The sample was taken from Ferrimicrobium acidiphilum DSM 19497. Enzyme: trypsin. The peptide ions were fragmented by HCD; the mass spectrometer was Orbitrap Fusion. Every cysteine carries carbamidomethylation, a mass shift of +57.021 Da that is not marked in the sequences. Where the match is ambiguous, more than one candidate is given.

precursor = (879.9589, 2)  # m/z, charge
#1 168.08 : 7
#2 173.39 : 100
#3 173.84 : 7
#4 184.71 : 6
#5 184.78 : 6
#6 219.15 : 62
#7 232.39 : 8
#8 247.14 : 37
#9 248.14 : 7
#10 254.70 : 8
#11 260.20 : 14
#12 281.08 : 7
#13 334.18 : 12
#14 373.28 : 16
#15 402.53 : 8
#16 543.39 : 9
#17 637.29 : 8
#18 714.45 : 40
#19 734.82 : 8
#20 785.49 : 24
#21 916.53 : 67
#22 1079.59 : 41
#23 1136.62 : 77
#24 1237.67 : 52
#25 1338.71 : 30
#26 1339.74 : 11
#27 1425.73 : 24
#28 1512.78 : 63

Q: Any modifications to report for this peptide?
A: No modifications to list.

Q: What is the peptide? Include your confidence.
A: FVSSTTGYMAGNGIILK
Estimated confidence: confident, 99%

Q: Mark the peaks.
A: 219.15: a(2) | 247.14: b(2) | 260.20: y(2) | 334.18: b(3) | 373.28: y(3) | 543.39: y(5) | 714.45: y(7) | 785.49: y(8) | 916.53: y(9) | 1079.59: y(10) | 1136.62: y(11) | 1237.67: y(12) | 1338.71: y(13) | 1512.78: y(15)

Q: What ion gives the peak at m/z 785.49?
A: The peak at m/z 785.49 is the ion y(8), which here means the last 8 residues (AGNGIILK), charge 1+.

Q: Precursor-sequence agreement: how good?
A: The theoretical value, m/z 879.9584, yields a relative error of +0.6 ppm.

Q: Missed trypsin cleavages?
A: Zero missed sites.